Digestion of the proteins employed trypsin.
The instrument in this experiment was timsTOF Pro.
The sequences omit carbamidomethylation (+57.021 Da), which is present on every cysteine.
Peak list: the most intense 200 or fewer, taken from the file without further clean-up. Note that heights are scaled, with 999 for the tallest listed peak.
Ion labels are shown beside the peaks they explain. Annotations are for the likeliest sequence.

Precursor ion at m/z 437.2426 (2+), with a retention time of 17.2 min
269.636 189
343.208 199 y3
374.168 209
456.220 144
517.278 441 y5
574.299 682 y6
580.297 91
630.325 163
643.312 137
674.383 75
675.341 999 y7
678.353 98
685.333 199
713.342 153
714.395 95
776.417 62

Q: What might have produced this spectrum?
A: VVTGSSAPR, high, 99%

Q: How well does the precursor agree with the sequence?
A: Error in ppm: -1.1 (calculated m/z 437.2431).

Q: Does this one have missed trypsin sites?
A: It has none.

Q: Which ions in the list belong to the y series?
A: y3, y5, y6 and y7.